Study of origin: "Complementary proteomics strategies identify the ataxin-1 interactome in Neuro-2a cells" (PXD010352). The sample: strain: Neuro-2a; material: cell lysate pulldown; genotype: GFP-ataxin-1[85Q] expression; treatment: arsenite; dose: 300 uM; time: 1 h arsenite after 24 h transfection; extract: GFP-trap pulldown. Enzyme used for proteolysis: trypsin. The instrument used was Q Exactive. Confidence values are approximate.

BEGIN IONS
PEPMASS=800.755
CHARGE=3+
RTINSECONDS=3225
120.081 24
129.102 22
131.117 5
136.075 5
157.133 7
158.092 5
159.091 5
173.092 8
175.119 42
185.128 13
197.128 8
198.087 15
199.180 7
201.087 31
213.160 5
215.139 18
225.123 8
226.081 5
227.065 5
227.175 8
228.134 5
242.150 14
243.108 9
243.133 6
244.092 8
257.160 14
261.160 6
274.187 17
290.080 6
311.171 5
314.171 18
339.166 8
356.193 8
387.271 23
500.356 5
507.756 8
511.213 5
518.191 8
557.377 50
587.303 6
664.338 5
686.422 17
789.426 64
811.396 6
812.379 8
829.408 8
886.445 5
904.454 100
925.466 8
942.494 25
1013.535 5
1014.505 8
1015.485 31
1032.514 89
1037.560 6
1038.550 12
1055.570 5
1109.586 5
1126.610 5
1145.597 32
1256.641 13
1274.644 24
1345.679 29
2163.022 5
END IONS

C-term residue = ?
Arginine (R)

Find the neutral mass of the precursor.
Using (m/z − 1.00728) × 3, the mass is 2399.243 Da.

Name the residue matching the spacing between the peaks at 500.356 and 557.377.
A residue mass of 57.021, that of glycine (G), matches the observed gap of 57.021.

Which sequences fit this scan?
QNLSKEELIAELQDCEGLIVR, 99%

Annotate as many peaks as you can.
157.133 internal-IA-CO | 158.092 y1-NH3 | 173.092 internal-AE-CO | 175.119 y1 | 185.128 internal-IA | 199.180 internal-LI-CO | 201.087 internal-AE | 213.160 internal-IV | 215.139 internal-EL-CO | 225.123 internal-EL-H2O | 226.081 b2-NH3 | 227.175 internal-LI | 228.134 internal-NL | 242.150 internal-LQ | 243.108 b2 | 243.133 internal-EL | 244.092 internal-QD | 257.160 y2-NH3 | 274.187 y2 | 290.080 internal-CEG | 314.171 internal-IAE | 339.166 b3-NH3 | 356.193 b3 | 387.271 y3 | 500.356 y4 | 507.756 y9-H2O(2+) | 557.377 y5 | 664.338 y12-H2O(2+) | 686.422 y6 | 789.426 y7 | 811.396 b7-H2O | 812.379 b7-NH3 | 829.408 b7 | 886.445 y8-H2O | 904.454 y8 | 925.466 b8-NH3 | 942.494 b8 | 1014.505 y9-H2O | 1015.485 y9-NH3 | 1032.514 y9 | 1037.560 b9-H2O | 1038.550 b9-NH3 | 1055.570 b9 | 1109.586 b10-NH3 | 1126.610 b10 | 1145.597 y10 | 1256.641 y11-H2O | 1274.644 y11 | 1345.679 y12

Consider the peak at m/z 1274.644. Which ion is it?
m/z: 1274.644 | Ion: y11 | Description: the last 11 residues (ELQDCEGLIVR), charge 1+

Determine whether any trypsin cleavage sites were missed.
Count: 1. Location: after K5.

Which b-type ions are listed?
b2, b3, b7, b8, b9 and b10.